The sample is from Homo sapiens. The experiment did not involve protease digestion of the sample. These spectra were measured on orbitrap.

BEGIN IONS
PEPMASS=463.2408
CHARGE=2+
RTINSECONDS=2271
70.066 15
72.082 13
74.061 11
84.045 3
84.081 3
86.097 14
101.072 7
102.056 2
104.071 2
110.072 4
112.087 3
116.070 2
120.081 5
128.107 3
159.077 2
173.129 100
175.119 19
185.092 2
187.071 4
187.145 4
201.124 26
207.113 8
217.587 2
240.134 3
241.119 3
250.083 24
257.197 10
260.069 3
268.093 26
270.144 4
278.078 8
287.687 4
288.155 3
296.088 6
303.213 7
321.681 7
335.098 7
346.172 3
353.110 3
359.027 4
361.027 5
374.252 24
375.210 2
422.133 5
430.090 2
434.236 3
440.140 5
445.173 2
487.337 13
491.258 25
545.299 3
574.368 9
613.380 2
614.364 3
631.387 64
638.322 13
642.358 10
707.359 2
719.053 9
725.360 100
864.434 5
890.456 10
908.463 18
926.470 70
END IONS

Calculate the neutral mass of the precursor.
Applying (m/z − 1.00728) × 2 yields 924.467 Da.

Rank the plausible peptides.
  TVSFGASTR (very high, 99%)

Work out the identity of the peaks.
72.082: imm. V; 74.061: a1; 112.087: imm. R-NH3; 120.081: imm. F; 159.077: AS internal; 173.129: a2; 175.119: y1; 201.124: b2; 270.144: b3-H2O; 288.155: b3; 346.172: y3-NH3; 434.236: y4; 491.258: y5; 638.322: y6; 725.360: y7

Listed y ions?
y1, y4, y5, y6 and y7.

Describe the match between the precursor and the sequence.
Taking 463.2405 as the calculated m/z, the error equals +0.6 ppm.

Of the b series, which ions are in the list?
b2 and b3.

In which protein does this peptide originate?
Nuclear inhibitor of protein phosphatase 1 (PPP1R8, Q12972), residues 114 to 122.